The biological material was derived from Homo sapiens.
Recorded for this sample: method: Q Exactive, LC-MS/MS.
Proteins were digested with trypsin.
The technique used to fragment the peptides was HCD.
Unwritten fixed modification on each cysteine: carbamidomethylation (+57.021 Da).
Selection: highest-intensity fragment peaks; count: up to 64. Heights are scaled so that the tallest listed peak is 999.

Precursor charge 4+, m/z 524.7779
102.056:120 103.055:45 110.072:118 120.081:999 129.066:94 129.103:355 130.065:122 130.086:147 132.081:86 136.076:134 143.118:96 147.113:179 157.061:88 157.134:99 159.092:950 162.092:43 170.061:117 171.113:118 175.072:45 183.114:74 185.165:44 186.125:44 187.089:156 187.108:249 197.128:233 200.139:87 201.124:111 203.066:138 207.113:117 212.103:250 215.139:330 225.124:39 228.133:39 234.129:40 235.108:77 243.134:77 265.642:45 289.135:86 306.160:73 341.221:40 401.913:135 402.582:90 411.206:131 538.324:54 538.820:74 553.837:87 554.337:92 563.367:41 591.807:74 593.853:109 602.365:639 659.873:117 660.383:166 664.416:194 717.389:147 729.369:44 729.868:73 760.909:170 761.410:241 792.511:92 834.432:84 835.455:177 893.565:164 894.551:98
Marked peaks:
102.056 → a1
120.081 → imm. F
129.103 → y1-H2O
130.086 → y1-NH3
147.113 → y1
159.092 → imm. W
175.072 → internal SD-CO
183.114 → internal VT-H2O
201.124 → internal VT
203.066 → internal SD
207.113 → internal FS-CO
212.103 → internal PN
215.139 → a2
225.124 → b2-H2O
235.108 → internal FS
243.134 → b2
401.913 → y10(3+)
411.206 → b3-H2O
553.837 → y9(2+)
554.337 → y9(2+)+i
563.367 → y4
593.853 → y10-NH3(2+)
602.365 → y10(2+)
659.873 → y11(2+)
664.416 → y5
717.389 → y12(2+)
760.909 → y13(2+)
761.410 → y13(2+)+i
792.511 → y6
834.432 → y14(2+)
893.565 → y7
Interpretation: ELWFSDDPNVTKTLRFK
P(correct): 0.99
Modified residues: none; Formula: C97H146N24O28; Monoisotopic mass: 2095.0738 Da; Explained intensity: 67%; Protein: Apoptosis-inducing factor 1, mitochondrial (AIFM1, O95831); Species: Homo sapiens